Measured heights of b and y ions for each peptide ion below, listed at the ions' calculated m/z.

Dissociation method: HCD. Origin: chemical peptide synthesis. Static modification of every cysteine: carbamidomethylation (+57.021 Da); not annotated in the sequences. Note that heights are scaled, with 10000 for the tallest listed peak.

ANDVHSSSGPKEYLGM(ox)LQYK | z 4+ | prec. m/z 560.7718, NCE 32
• 147.113=6084 y1
• 186.087=2993 b2
• 301.114=2783 b3
• 310.176=5898 y2
• 378.191=657 y6²⁺
• 537.242=680 b5
• 539.604=919 y14³⁺
• 551.319=7642 y4
• 605.278=3481 b12²⁺
• 614.301=3401 y16³⁺
• 644.304=579 b18³⁺
• 647.324=1907 y17³⁺
• 685.667=2729 y18³⁺
• 686.810=5542 b13²⁺
• 693.360=807 y11²⁺
• 698.354=3025 y5
• 711.306=840 b7
• 723.681=2302 y19³⁺
• 755.376=10000 y6
• 765.387=764 y13²⁺
• 771.863=2352 b15²⁺
• 852.419=3201 y15²⁺
• 855.359=681 b9
• 868.460=1371 y7
• 920.949=1620 y16²⁺
• 1031.523=837 y8

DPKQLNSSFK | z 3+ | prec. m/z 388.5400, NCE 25
• 147.113=2369 y1
• 191.110=96 y3²⁺
• 213.087=718 b2
• 234.626=638 y4²⁺
• 235.124=471 b4²⁺
• 291.648=143 y5²⁺
• 291.666=125 b5²⁺
• 294.181=3716 y2
• 341.182=2686 b3
• 348.190=196 y6²⁺
• 348.687=608 b6²⁺
• 381.213=3225 y3
• 392.203=706 b7²⁺
• 468.245=10000 y4
• 469.241=8027 b4
• 476.267=2424 y8²⁺
• 524.793=1444 y9²⁺
• 582.288=4077 y5
• 582.325=1335 b5
• 695.372=452 y6
• 696.367=486 b6
• 823.431=449 y7

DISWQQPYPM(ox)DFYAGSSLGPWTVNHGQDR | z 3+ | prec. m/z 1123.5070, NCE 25
• 175.119=419 y1
• 229.118=501 b2
• 316.150=842 b3
• 475.226=227 y4
• 502.230=456 b4
• 605.292=259 y10²⁺
• 612.285=463 y5
• 630.288=981 b5
• 633.802=586 y11²⁺
• 690.344=107 y12²⁺
• 726.328=481 y6
• 733.860=166 y13²⁺
• 758.347=1807 b6
• 777.376=112 y14²⁺
• 805.887=395 y15²⁺
• 825.396=203 y7
• 841.406=415 y16²⁺
• 855.400=154 b7
• 922.937=280 y17²⁺
• 926.444=234 y8
• 996.472=376 y18²⁺
• 1018.463=548 b8
• 1053.985=295 y19²⁺
• 1112.523=105 y9
• 1127.503=116 y20²⁺
• 1176.029=3481 y21²⁺
• 1209.576=299 y10
• 1257.561=433 y22²⁺
• 1266.597=512 y11
• 1306.087=10000 y23²⁺
• 1370.116=706 y24²⁺
• 1379.682=146 y12
• 1570.701=169 y27²⁺
• 1681.804=143 y16

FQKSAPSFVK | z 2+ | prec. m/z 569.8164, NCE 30
• 147.113=2671 y1
• 246.181=1012 y2
• 276.134=4626 b2
• 393.250=383 y3
• 404.229=388 b3
• 432.253=1636 y8²⁺
• 480.282=191 y4
• 491.261=557 b4
• 496.282=548 y9²⁺
• 562.298=608 b5
• 577.334=3586 y5
• 648.372=1848 y6
• 735.404=7842 y7
• 746.383=125 b7
• 863.499=10000 y8
• 893.452=1031 b8
• 992.520=556 b9

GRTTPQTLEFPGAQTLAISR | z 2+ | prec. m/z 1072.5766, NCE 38
• 175.119=7607 y1
• 214.130=2267 b2
• 262.151=2185 y2
• 315.178=1394 b3
• 375.235=1248 y3
• 416.225=1786 b4
• 446.272=2341 y4
• 559.356=995 y5
• 641.337=1250 b6
• 660.404=1035 y6
• 678.849=554 b13²⁺
• 742.384=530 b7
• 788.462=1052 y7
• 855.468=1322 b8
• 859.500=618 y8
• 916.521=1902 y9
• 984.511=6758 b9
• 985.521=4287 b19²⁺
• 1013.574=10000 y10
• 1131.579=6245 b10
• 1160.642=6050 y11
• 1285.654=704 b12
• 1289.685=3076 y12
• 1356.691=1600 b13
• 1402.769=1921 y13
• 1484.749=451 b14
• 1503.817=2418 y14
• 1631.875=575 y15
• 1728.928=2352 y16
• 1769.918=537 b17

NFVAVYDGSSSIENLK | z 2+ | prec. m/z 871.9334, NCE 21
• 147.113=848 y1
• 260.197=603 y2
• 262.119=3069 b2
• 361.187=6235 b3
• 374.240=813 y3
• 432.224=5308 b4
• 503.282=1755 y4
• 531.293=4385 b5
• 616.366=306 y5
• 694.356=1282 b6
• 703.398=663 y6
• 741.378=2032 y14²⁺
• 790.430=1235 y7
• 809.383=953 b7
• 814.912=371 y15²⁺
• 877.463=814 y8
• 934.484=2942 y9
• 953.436=405 b9
• 1049.511=4719 y10
• 1212.574=10000 y11
• 1311.643=3901 y12
• 1369.627=292 b13
• 1382.680=6318 y13
• 1481.748=1506 y14
• 1596.754=381 b15

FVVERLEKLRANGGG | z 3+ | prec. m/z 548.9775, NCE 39
• 133.061=388 y2
• 247.144=826 b2
• 585.839=886 y11²⁺
• 644.347=665 y7
• 650.360=1545 y12²⁺
• 699.894=10000 y13²⁺
• 749.428=3677 y14²⁺
• 772.442=729 y8
• 901.485=454 y9
• 1014.569=533 y10

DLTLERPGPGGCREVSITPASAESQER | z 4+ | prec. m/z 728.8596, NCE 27
• 175.119=135 y1
• 229.118=113 b2
• 330.166=28 b3
• 487.731=324 y9²⁺
• 519.252=195 y4
• 538.254=31 y10²⁺
• 626.299=28 y17³⁺
• 648.295=223 y5
• 679.346=103 b19³⁺
• 705.351=32 b13²⁺
• 719.332=230 y6
• 728.394=10000 b6
• 806.364=324 y7
• 819.407=58 b15²⁺
• 824.063=89 y23³⁺
• 861.758=73 y24³⁺
• 862.923=101 b16²⁺
• 877.401=179 y8
• 895.440=162 y25³⁺
• 919.465=184 b17²⁺
• 969.989=472 b18²⁺
• 974.454=218 y9
• 1054.034=64 b20²⁺
• 1097.550=36 b21²⁺

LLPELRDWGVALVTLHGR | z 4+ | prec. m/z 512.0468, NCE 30
• 175.119=355 y1
• 185.103=952 y3²⁺
• 227.175=3318 b2
• 228.138=98 y6³⁺
• 232.140=1368 y2
• 241.645=607 y4²⁺
• 292.169=1696 y5²⁺
• 324.228=93 b3
• 341.703=1406 y6²⁺
• 369.199=4612 y3
• 398.245=963 y7²⁺
• 433.764=1633 y8²⁺
• 482.283=3213 y4
• 511.809=135 y10²⁺
• 531.639=1051 y14³⁺
• 574.653=984 y15³⁺
• 583.331=10000 y5
• 604.849=314 y11²⁺
• 605.349=129 b16³⁺
• 607.004=3638 y16³⁺
• 682.390=5928 b12²⁺
• 682.399=5928 y6
• 795.484=2625 y7
• 796.955=739 y14²⁺
• 861.476=511 y15²⁺
• 866.521=1820 y8

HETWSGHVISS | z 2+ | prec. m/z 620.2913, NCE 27
• 106.050=17 y1
• 193.082=444 y2
• 267.109=1704 b2
• 306.166=338 y3
• 368.156=246 b3
• 405.234=104 y4
• 418.178=9526 b7²⁺
• 467.712=10000 b8²⁺
• 524.254=4207 b9²⁺
• 542.293=119 y5
• 554.236=62 b4
• 567.770=1951 b10²⁺
• 599.315=112 y6
• 641.268=85 b5
• 686.347=150 y7
• 698.289=575 b6
• 835.348=1332 b7
• 872.426=182 y8
• 934.417=952 b8
• 973.474=861 y9
• 1047.501=163 b9
• 1102.516=388 y10

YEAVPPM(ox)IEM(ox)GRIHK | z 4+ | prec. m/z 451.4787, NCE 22
• 147.113=1230 y1
• 185.124=328 y4³⁺
• 293.113=3088 b2
• 364.150=2913 b3
• 415.214=557 y10³⁺
• 443.732=1826 y7²⁺
• 447.565=10000 y11³⁺
• 463.219=4448 b4
• 500.274=7041 y8²⁺
• 547.281=368 y14³⁺
• 560.271=2211 b5
• 573.792=3596 y9²⁺
• 622.318=5537 y10²⁺
• 657.324=555 b6
• 670.844=4082 y11²⁺